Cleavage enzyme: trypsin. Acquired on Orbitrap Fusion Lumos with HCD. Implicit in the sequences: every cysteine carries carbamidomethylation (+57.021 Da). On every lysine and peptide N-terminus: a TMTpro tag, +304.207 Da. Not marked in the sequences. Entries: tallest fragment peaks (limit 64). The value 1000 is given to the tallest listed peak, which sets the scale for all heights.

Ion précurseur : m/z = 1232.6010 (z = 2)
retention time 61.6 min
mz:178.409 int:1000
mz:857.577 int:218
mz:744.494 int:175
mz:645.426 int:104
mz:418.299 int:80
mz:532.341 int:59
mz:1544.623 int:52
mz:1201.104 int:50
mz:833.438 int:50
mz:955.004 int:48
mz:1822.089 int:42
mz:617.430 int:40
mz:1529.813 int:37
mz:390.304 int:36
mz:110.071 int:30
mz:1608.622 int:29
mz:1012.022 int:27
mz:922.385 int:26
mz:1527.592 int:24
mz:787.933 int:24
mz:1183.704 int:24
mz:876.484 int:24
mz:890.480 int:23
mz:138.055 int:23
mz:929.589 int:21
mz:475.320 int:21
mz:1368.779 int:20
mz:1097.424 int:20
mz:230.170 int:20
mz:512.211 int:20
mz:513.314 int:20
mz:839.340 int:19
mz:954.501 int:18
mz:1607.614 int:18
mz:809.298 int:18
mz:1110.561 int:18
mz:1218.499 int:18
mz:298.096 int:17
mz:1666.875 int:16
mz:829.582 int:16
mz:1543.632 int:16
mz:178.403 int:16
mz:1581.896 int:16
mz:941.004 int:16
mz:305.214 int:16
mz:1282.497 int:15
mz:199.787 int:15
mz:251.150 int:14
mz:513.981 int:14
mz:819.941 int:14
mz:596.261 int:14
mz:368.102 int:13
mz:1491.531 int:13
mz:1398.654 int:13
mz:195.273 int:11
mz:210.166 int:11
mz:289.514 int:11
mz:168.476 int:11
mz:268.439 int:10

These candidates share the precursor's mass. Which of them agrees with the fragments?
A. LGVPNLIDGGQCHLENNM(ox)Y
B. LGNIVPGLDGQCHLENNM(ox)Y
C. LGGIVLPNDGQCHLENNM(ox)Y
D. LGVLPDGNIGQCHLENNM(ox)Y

C, i.e. LGGIVLPNDGQCHLENNM(ox)Y.

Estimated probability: 0.99
Matched peaks: imm H 110.071, intact tag 305.214, a(1) 390.304, b(1) 418.299, b(2) 475.320, internal PNDGQ 512.211, b(3) 532.341, a(4) 617.430, b(4) 645.426, b(5) 744.494, a(6) 829.582, b(13)++ 833.438, b(6) 857.577, b(15)++ 954.501, b(9) 1183.704, b(11) 1368.779, y(13) 1607.614, y(13) isotope 1608.622